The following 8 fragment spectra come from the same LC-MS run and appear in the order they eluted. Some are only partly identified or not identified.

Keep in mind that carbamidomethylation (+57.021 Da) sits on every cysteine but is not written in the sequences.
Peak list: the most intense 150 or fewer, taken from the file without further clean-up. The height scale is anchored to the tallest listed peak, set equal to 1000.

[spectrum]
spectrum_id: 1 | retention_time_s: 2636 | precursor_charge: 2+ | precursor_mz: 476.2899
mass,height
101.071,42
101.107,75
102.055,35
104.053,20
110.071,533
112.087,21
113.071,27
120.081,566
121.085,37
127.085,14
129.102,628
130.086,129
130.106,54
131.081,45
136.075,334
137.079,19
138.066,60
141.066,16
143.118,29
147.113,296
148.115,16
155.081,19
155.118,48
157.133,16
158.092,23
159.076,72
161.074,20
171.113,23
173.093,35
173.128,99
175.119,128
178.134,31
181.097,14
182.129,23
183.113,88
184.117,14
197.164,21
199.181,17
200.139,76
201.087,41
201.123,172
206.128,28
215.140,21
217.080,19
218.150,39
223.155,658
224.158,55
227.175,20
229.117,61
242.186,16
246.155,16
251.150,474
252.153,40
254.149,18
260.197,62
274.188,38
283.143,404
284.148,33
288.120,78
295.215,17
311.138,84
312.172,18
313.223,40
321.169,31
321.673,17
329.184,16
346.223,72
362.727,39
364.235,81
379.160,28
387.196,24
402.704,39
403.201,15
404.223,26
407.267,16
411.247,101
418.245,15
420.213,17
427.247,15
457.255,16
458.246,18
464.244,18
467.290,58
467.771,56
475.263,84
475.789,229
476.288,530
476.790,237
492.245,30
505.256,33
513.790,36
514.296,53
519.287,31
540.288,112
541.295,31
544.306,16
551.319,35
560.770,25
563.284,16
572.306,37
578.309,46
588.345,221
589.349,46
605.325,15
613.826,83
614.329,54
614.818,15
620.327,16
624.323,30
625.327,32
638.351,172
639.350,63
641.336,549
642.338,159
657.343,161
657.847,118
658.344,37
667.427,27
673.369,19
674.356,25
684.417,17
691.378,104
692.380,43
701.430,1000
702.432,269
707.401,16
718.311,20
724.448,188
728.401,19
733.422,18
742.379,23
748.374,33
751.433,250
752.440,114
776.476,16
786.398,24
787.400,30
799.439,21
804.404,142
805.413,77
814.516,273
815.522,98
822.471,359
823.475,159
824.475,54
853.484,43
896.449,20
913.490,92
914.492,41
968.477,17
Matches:
1. KAISGSFIK isolated at M+1	99%
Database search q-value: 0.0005
Fragment assignments: 147.113 [y1+] | 260.197 [y2+] | 407.267 [y3+] | 551.319 [y5+] | 638.351 [y6+] | 751.433 [y7+] | 822.471 [y8+] | 200.139 [b2+] | 313.223 [b3+] | 544.306 [b6+] | 691.378 [b7+] | 129.102 [y1-H2O+] | 130.086 [y1-NH3+] | 242.186 [y2-H2O+] | 476.288 [y4-H2O+] | 733.422 [y7-H2O+] | 182.129 [b2-H2O+] | 183.113 [b2-NH3+] | 295.215 [b3-H2O+] | 673.369 [b7-H2O+] | 674.356 [b7-NH3+] | 101.107 [a1+] | 475.789 [precursor++] | 329.184 [int(AISG)] | 379.160 [int(SGSF)] | 120.081 [immonium F] | 121.085 [immonium F iso1] | 130.106 [y1-H2O+ iso1] | 148.115 [y1+ iso1] | 184.117 [b2-NH3+ iso1] | 639.350 [y6+ iso1] | 692.380 [b7+ iso1] | 752.440 [y7+ iso1] | 823.475 [y8+ iso1] | 824.475 [y8+ iso2]

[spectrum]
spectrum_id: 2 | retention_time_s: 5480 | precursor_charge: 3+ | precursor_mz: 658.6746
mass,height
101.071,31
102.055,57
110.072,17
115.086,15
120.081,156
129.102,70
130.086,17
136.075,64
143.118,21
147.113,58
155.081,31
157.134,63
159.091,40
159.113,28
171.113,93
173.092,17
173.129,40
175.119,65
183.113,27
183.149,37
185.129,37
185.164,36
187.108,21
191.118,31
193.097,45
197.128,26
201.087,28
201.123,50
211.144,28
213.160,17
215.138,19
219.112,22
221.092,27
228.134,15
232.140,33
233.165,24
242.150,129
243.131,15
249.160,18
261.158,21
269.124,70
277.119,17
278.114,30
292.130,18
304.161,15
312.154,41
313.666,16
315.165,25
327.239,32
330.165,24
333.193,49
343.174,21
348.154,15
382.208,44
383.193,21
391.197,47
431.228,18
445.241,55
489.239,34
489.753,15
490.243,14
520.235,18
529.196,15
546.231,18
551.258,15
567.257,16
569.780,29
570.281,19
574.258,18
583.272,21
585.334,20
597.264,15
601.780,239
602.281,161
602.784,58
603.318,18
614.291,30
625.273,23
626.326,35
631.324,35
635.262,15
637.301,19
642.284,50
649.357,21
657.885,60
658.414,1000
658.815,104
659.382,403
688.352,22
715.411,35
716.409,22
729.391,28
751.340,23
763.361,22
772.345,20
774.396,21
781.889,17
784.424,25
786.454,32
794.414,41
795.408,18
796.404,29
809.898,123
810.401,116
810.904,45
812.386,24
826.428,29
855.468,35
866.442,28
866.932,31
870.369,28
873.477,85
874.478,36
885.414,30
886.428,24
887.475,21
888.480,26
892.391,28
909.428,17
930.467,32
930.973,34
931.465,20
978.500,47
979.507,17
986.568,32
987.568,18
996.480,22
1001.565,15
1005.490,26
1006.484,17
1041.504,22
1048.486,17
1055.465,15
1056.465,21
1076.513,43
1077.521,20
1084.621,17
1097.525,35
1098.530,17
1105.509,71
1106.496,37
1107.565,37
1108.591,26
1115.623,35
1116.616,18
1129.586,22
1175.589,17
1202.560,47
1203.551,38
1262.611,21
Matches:
1. LGAIGADLSVALEKDSEER isolated at M+1	99%
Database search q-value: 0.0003
From protein: DnaK suppressor protein (RL1870, Q1MI46)
Fragment assignments: 175.119 [y1+] | 304.161 [y2+] | 520.235 [y4+] | 635.262 [y5+] | 763.361 [y6+] | 892.391 [y7+] | 1005.490 [y8+] | 1076.513 [y9+] | 1175.589 [y10+] | 1262.611 [y11+] | 688.352 [y12++] | 809.898 [y15++] | 866.442 [y16++] | 930.467 [y18++] | 171.113 [b2+] | 242.150 [b3+] | 826.428 [b17-H2O++] | 143.118 [a2+] | 102.055 [immonium E] | 810.401 [y15++ iso1] | 810.904 [y15++ iso2] | 930.973 [y18++ iso1] | 1006.484 [y8+ iso1] | 1077.521 [y9+ iso1]

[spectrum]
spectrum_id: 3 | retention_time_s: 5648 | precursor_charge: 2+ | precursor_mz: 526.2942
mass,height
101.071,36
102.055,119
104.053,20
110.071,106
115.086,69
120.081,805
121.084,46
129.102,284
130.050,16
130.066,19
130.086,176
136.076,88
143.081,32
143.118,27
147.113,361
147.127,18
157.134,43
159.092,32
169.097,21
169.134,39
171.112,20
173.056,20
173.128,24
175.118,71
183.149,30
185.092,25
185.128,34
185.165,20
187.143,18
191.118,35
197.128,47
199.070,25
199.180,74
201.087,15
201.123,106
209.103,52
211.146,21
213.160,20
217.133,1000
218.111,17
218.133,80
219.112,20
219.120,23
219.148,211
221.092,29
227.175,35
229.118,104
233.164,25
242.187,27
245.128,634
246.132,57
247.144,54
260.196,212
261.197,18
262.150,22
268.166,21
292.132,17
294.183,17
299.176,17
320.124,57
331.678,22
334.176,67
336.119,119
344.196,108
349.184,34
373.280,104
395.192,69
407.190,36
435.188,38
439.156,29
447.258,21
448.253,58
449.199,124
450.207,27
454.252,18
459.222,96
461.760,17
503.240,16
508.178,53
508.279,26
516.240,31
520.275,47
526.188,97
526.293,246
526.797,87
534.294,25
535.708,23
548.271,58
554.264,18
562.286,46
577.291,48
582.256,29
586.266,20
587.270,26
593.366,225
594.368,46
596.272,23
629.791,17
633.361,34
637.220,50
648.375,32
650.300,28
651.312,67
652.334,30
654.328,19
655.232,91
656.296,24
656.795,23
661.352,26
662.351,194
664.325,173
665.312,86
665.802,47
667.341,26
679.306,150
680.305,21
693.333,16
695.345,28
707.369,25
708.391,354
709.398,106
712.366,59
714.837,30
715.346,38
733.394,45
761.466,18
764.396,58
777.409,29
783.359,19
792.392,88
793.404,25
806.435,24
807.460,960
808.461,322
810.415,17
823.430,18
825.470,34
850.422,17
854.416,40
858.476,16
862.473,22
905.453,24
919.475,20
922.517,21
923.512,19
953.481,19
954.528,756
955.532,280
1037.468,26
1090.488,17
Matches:
1. PFVDGYLLK	99%
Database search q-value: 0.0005
Fragment assignments: 147.113 [y1+] | 260.196 [y2+] | 373.280 [y3+] | 593.366 [y5+] | 708.391 [y6+] | 807.460 [y7+] | 954.528 [y8+] | 245.128 [b2+] | 344.196 [b3+] | 459.222 [b4+] | 516.240 [b5+] | 679.306 [b6+] | 792.392 [b7+] | 129.102 [y1-H2O+] | 130.086 [y1-NH3+] | 242.187 [y2-H2O+] | 217.133 [a2+] | 651.312 [a6+] | 764.396 [a7+] | 526.293 [precursor++] | 173.056 [int(DG)] | 199.180 [int(LL-CO)] | 219.148 [int(FV-CO)] | 221.092 [int(GY)] | 227.175 [int(LL)] | 247.144 [int(FV)] | 334.176 [int(GYL)] | 336.119 [int(DGY)] | 435.188 [int(VDGY)] | 447.258 [int(GYLL)] | 449.199 [int(DGYL)] | 120.081 [immonium F] | 136.076 [immonium Y] | 121.084 [immonium F iso1] | 246.132 [b2+ iso1] | 261.197 [y2+ iso1] | 526.797 [precursor++ iso1] | 594.368 [y5+ iso1] | 680.305 [b6+ iso1] | 709.398 [y6+ iso1] | 808.461 [y7+ iso1] | 955.532 [y8+ iso1]

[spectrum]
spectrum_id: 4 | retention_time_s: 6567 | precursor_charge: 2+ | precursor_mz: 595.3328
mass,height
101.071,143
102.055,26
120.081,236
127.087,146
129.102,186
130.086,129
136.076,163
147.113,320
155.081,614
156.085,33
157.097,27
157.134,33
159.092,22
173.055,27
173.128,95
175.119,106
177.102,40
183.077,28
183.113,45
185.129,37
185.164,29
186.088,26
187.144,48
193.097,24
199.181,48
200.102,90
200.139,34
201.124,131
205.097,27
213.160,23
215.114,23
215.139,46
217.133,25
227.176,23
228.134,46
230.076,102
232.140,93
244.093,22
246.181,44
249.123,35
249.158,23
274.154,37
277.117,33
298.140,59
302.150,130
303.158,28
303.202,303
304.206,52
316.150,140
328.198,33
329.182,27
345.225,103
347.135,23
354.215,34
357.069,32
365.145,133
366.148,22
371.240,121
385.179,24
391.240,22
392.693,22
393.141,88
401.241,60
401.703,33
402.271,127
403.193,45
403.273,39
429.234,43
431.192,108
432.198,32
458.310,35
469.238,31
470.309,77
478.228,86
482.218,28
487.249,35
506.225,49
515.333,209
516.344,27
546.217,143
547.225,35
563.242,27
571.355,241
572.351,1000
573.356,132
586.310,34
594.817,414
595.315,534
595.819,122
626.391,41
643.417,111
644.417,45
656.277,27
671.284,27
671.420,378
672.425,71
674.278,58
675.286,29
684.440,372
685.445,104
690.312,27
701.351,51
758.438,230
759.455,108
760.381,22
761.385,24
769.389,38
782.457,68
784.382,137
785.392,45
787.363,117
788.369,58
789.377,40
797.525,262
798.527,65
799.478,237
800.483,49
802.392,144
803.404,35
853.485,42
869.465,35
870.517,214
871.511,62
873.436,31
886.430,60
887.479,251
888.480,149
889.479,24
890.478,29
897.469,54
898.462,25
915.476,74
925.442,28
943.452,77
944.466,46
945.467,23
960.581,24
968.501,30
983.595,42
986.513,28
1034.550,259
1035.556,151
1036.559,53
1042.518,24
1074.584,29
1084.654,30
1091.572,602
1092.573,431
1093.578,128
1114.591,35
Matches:
1. N(deam)GGYLLTVPVR	99%
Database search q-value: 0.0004
From protein: Regulatory protein VirG (RL3599, Q1MD89)
Fragment assignments: 175.119 [y1+] | 371.240 [y3+] | 470.309 [y4+] | 571.355 [y5+] | 684.440 [y6+] | 797.525 [y7+] | 960.581 [y8+] | 173.055 [b2+] | 230.076 [b3+] | 393.141 [b4+] | 506.225 [b5+] | 354.215 [y3-NH3+] | 802.392 [b8-NH3+] | 365.145 [a4+] | 478.228 [a5+] | 136.076 [immonium Y] | 366.148 [a4+ iso1] | 685.445 [y6+ iso1] | 798.527 [y7+ iso1]

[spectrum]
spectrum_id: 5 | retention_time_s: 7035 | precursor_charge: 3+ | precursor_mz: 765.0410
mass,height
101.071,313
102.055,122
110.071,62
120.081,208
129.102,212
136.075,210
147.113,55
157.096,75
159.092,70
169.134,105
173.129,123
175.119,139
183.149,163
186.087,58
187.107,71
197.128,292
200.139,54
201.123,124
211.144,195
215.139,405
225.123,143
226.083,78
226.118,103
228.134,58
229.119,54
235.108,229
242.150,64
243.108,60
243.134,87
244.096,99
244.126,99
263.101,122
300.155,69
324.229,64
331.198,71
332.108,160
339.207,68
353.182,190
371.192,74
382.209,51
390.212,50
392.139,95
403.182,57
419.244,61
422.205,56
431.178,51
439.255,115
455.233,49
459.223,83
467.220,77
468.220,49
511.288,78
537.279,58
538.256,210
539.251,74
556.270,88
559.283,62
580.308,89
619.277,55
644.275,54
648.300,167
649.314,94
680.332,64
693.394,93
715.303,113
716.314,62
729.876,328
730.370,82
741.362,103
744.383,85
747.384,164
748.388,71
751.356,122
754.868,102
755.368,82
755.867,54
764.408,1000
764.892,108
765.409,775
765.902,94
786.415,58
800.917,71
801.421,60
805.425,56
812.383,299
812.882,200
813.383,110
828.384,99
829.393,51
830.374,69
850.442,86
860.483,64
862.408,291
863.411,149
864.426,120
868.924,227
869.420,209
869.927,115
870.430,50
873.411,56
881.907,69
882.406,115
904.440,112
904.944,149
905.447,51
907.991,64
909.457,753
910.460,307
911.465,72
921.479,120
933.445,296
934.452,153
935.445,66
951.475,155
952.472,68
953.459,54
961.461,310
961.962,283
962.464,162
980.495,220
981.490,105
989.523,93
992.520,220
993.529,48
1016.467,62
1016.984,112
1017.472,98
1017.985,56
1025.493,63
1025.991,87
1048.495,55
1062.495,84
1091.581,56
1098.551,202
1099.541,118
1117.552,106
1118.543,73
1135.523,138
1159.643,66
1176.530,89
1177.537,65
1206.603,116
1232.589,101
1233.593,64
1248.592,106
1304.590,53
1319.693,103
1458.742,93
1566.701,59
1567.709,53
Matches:
1. ELQNAIDYLDHAPAGFFSAGR isolated at M+1	99%
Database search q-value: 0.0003
Fragment assignments: 175.119 [y1+] | 390.212 [y4+] | 537.279 [y5+] | 741.362 [y7+] | 909.457 [y9+] | 455.233 [y9++] | 980.495 [y10+] | 1117.552 [y11+] | 559.283 [y11++] | 1232.589 [y12+] | 754.868 [y14++] | 812.383 [y15++] | 868.924 [y16++] | 904.440 [y17++] | 961.461 [y18++] | 1025.493 [y19++] | 243.134 [b2+] | 371.192 [b3+] | 556.270 [b5+] | 1016.984 [y19-NH3++] | 225.123 [b2-H2O+] | 353.182 [b3-H2O+] | 467.220 [b4-H2O+] | 538.256 [b5-H2O+] | 539.251 [b5-NH3+] | 648.300 [b11-NH3++] | 102.055 [a1+] | 215.139 [a2+] | 226.118 [int(PAG)] | 300.155 [int(AID)] | 101.071 [immonium Q] | 110.071 [immonium H] | 120.081 [immonium F] | 136.075 [immonium Y] | 468.220 [b4-H2O+ iso1] | 755.368 [y14++ iso1] | 755.867 [y14++ iso2] | 812.882 [y15++ iso1] | 813.383 [y15++ iso2] | 869.420 [y16++ iso1] | 869.927 [y16++ iso2] | 870.430 [y16++ iso3] | 904.944 [y17++ iso1] | 905.447 [y17++ iso2] | 910.460 [y9+ iso1] | 911.465 [y9+ iso2] | 961.962 [y18++ iso1] | 962.464 [y18++ iso2] | 1025.991 [y19++ iso1] | 1233.593 [y12+ iso1]

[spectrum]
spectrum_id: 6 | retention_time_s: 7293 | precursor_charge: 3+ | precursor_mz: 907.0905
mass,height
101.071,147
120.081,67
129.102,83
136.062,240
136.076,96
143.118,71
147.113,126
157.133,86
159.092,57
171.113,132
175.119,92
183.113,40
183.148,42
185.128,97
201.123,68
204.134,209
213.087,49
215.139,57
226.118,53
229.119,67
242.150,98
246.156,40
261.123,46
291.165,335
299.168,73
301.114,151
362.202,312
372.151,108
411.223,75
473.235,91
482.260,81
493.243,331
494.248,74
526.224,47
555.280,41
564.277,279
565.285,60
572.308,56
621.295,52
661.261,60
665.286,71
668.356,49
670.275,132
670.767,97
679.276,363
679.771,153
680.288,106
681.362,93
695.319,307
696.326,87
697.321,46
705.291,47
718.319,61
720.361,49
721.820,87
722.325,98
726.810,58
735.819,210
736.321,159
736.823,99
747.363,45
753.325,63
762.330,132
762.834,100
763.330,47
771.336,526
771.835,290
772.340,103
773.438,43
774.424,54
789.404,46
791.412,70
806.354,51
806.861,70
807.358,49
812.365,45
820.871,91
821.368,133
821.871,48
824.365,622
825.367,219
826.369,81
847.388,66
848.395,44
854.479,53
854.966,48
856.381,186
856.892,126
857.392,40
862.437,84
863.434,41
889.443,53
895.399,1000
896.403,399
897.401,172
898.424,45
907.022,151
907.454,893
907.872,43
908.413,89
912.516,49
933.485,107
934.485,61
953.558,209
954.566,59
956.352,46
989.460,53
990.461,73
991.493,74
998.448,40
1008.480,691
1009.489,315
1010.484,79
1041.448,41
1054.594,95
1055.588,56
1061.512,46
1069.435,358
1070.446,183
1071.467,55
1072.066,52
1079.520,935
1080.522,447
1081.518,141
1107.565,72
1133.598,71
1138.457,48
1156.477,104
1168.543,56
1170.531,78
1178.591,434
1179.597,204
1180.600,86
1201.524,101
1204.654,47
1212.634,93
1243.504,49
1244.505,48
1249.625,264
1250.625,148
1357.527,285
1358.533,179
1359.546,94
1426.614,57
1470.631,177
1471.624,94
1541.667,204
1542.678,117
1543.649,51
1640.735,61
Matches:
1. N(deam)GQATACHDISSGGLAVALAEMAMASGK	95%
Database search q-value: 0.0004
Fragment assignments: 147.113 [y1+] | 204.134 [y2+] | 291.165 [y3+] | 362.202 [y4+] | 493.243 [y5+] | 564.277 [y6+] | 695.319 [y7+] | 824.365 [y8+] | 895.399 [y9+] | 1008.480 [y10+] | 1079.520 [y11+] | 1178.591 [y12+] | 1249.625 [y13+] | 301.114 [b3+] | 372.151 [b4+] | 956.352 [b9+] | 1069.435 [b10+] | 1156.477 [b11+] | 1243.504 [b12+] | 1357.527 [b14+] | 679.276 [b14++] | 1470.631 [b15+] | 735.819 [b15++] | 1541.667 [b16+] | 771.336 [b16++] | 1640.735 [b17+] | 820.871 [b17++] | 856.381 [b18++] | 129.102 [y1-H2O+] | 806.354 [y8-H2O+] | 1061.512 [y11-H2O+] | 526.224 [b6-H2O+] | 1138.457 [b11-H2O+] | 670.275 [b14-H2O++] | 670.767 [b14-NH3++] | 726.810 [b15-H2O++] | 762.330 [b16-H2O++] | 812.365 [b17-NH3++] | 847.388 [b18-H2O++] | 1170.531 [b24-H2O++] | 1041.448 [a10+] | 143.118 [int(GL-CO)] | 157.133 [int(LA-CO)] | 171.113 [int(GL)] | 183.113 [int(IS-H2O)] | 185.128 [int(LA)] | 201.123 [int(IS)] | 229.119 [int(DI)] | 242.150 [int(GLA)] | 101.071 [immonium Q] | 494.248 [y5+ iso1] | 565.285 [y6+ iso1] | 696.326 [y7+ iso1] | 736.321 [b15++ iso1] | 736.823 [b15++ iso2] | 762.834 [b16-H2O++ iso1] | 763.330 [b16-H2O++ iso2] | 771.835 [b16++ iso1] | 772.340 [b16++ iso2] | 807.358 [y8-H2O+ iso1] | 821.368 [b17++ iso1] | 821.871 [b17++ iso2] | 825.367 [y8+ iso1] | 826.369 [y8+ iso2] | 896.403 [y9+ iso1] | 897.401 [y9+ iso2] | 1009.489 [y10+ iso1] | 1010.484 [y10+ iso2] | 1070.446 [b10+ iso1] | 1080.522 [y11+ iso1] | 1081.518 [y11+ iso2] | 1179.597 [y12+ iso1] | 1180.600 [y12+ iso2] | 1244.505 [b12+ iso1] | 1250.625 [y13+ iso1] | 1358.533 [b14+ iso1] | 1359.546 [b14+ iso2] | 1471.624 [b15+ iso1] | 1542.678 [b16+ iso1]

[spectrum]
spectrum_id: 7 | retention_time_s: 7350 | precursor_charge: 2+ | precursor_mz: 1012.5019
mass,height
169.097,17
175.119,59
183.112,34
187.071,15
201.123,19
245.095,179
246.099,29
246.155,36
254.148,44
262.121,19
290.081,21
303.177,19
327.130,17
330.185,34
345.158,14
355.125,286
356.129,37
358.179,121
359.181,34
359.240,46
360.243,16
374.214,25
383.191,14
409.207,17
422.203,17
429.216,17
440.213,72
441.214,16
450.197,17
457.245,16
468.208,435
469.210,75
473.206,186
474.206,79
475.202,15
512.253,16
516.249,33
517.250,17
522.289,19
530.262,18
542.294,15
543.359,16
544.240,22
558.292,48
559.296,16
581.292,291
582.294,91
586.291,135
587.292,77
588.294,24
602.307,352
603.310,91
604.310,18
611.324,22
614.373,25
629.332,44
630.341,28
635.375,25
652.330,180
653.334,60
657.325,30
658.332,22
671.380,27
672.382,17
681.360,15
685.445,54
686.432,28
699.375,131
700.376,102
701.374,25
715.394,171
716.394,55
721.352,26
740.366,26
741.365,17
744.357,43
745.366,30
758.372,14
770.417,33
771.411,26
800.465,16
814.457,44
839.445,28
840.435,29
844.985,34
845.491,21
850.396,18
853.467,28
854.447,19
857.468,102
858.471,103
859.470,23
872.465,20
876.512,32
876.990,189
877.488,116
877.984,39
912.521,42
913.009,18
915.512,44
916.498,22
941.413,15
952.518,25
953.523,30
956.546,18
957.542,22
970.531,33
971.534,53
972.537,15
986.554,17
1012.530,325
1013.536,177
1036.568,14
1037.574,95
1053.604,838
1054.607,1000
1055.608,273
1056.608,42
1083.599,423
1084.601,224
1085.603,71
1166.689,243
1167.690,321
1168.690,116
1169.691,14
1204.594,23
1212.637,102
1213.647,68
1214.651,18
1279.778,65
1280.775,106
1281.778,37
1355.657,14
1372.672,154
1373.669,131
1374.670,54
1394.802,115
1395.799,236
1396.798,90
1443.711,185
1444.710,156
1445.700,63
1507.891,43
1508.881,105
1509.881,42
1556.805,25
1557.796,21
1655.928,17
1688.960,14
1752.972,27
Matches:
1. AN(-nh3)GELLACEPATVLPMAQR	70%
Fragment assignments: 175.119 [y1+] | 303.177 [y2+] | 374.214 [y3+] | 602.307 [y5+] | 715.394 [y6+] | 814.457 [y7+] | 915.512 [y8+] | 986.554 [y9+] | 1083.599 [y10+] | 542.294 [y10++] | 1212.637 [y11+] | 1372.672 [y12+] | 1443.711 [y13+] | 1556.805 [y14+] | 355.125 [b4+] | 468.208 [b5+] | 581.292 [b6+] | 652.330 [b7+] | 941.413 [b9+] | 1355.657 [y12-NH3+] | 450.197 [b5-H2O+] | 327.130 [a4+] | 440.213 [a5+] | 345.158 [int(LAC)] | 356.129 [b4+ iso1] | 441.214 [a5+ iso1] | 469.210 [b5+ iso1] | 582.294 [b6+ iso1] | 603.310 [y5+ iso1] | 604.310 [y5+ iso2] | 653.334 [b7+ iso1] | 716.394 [y6+ iso1] | 1084.601 [y10+ iso1] | 1085.603 [y10+ iso2] | 1213.647 [y11+ iso1] | 1214.651 [y11+ iso2] | 1373.669 [y12+ iso1] | 1374.670 [y12+ iso2] | 1444.710 [y13+ iso1] | 1557.796 [y14+ iso1]

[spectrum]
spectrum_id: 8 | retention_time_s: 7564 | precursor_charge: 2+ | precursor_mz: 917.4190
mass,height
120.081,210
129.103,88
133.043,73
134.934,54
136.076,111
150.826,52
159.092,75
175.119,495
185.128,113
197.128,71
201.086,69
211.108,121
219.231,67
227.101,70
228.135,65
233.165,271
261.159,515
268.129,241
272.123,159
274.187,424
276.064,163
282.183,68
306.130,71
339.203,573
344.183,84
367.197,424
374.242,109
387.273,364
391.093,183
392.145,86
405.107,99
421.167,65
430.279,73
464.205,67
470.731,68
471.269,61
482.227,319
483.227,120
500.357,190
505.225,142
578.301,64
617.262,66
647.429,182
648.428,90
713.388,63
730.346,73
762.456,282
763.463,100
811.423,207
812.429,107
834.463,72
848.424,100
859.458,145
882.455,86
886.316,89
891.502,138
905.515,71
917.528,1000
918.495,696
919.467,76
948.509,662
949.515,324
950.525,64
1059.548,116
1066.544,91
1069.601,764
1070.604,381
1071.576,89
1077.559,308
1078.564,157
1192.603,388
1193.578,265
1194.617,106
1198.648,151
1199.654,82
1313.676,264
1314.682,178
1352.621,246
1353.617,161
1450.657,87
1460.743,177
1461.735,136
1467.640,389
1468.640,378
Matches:
1. LN(-nh3)GVDCDEGEDFLIVR	70%
Fragment assignments: 175.119 [y1+] | 274.187 [y2+] | 387.273 [y3+] | 500.357 [y4+] | 647.429 [y5+] | 762.456 [y6+] | 891.502 [y7+] | 948.509 [y8+] | 1077.559 [y9+] | 1192.603 [y10+] | 1352.621 [y11+] | 1467.640 [y12+] | 211.108 [b2+] | 268.129 [b3+] | 367.197 [b4+] | 482.227 [b5+] | 886.316 [b8+] | 1059.548 [y9-H2O+] | 464.205 [b5-H2O+] | 339.203 [a4+] | 233.165 [int(FL-CO)] | 261.159 [int(FL)] | 272.123 [int(GVD)] | 276.064 [int(DC)] | 374.242 [int(FLI)] | 391.093 [int(DCD)] | 392.145 [int(EDF)] | 405.107 [int(CDE)] | 120.081 [immonium F] | 133.043 [immonium C(cam)] | 483.227 [b5+ iso1] | 648.428 [y5+ iso1] | 763.463 [y6+ iso1] | 949.515 [y8+ iso1] | 950.525 [y8+ iso2] | 1078.564 [y9+ iso1] | 1353.617 [y11+ iso1] | 1468.640 [y12+ iso1]

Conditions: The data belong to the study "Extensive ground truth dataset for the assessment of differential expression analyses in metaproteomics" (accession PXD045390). Digestion: trypsin. MS/MS on Orbitrap Exploris 480, fragmentation by HCD.